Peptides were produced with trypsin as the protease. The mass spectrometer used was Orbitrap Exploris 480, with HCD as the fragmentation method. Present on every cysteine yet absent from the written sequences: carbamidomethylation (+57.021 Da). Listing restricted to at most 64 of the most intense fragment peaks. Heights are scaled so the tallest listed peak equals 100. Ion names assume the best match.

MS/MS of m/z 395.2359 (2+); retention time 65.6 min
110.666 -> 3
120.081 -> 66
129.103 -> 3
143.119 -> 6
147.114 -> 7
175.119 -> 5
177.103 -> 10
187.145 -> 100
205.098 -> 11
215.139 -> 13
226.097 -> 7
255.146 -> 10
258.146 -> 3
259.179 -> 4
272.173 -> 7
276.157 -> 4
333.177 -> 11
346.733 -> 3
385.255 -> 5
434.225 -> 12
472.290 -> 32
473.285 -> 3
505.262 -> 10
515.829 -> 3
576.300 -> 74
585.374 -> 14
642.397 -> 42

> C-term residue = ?
R, arginine.

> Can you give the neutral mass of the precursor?
Applying (m/z − 1.00728) × 2 yields 788.457 Da.

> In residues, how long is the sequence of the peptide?
Length: 7 residues.

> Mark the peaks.
* 120.081 = F immonium
* 642.397 = y6
* 472.290 = y4
* 585.374 = y5
* 205.098 = b2
* 255.146 = y2-NH3
* 177.103 = a2
* 272.173 = y2
* 175.119 = y1
* 385.255 = y3
* 258.146 = int GLS

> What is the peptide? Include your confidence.
FGLSLPR, 99%